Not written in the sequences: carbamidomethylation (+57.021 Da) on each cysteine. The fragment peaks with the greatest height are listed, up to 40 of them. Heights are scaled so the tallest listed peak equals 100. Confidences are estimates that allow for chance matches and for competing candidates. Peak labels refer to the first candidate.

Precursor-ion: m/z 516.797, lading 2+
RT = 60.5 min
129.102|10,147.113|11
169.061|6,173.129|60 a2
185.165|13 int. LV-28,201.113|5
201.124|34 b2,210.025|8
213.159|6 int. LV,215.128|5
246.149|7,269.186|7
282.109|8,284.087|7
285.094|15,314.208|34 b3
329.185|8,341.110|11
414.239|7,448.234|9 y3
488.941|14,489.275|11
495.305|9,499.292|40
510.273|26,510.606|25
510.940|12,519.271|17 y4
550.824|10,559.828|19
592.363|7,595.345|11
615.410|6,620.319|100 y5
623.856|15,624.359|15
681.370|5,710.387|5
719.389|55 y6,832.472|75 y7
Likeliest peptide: SILVTALCR
Assignment confidence: 0.99
Formula: C44H81N13O13S
Calculated mass: 1031.5798 Da
Bond coverage: 5 of 8
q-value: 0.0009
Protein: Cobyric acid synthase (cobQ, Q3ZXQ8)
Location: 17-25
Organism: Dehalococcoides mccartyi
Measured neutral mass: 1031.579 Da

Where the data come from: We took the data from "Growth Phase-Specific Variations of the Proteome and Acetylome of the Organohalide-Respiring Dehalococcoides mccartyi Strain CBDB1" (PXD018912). Sampled organism(s): Dehalococcoides mccartyi CBDB1. The sample: strain: CBDB1; material: cells; medium: carbonate-buffered synthetic medium with acetate, hydrogen and 1,2,3-trichlorobenzene. The peptides come from proteins digested with trypsin.